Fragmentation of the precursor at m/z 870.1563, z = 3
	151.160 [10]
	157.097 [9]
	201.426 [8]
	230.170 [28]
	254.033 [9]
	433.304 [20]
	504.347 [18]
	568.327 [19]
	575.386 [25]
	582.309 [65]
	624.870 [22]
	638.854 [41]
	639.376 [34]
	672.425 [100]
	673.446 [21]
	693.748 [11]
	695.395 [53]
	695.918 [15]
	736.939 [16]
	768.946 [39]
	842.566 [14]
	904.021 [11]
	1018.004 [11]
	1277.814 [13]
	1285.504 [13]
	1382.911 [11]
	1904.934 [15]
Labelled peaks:
y5: 672.425
b6^2: 582.309
b8^2: 695.395
b7^2: 638.854
tag ion: 230.170
y4: 575.386
y2: 433.304
y3: 504.347
int. VG: 157.097
Peptide matches:
* [+229.1629]-SK[+229.1629]AEC[+57.0215]EILM[+15.9949]MVGLPAAGK[+229.1629], low, 60%
* [+229.1629]-SK[+229.1629]AEC[+57.0215]EILMM[+15.9949]VGLPAAGK[+229.1629], very low, 25%
Positional isomers that this scan does not fully resolve.
Protein's organism: Mus musculus

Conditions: Material from Mus musculus was analysed. Digestion protease: trypsin. MS instrument: LTQ Orbitrap Elite | fragmentation: HCD.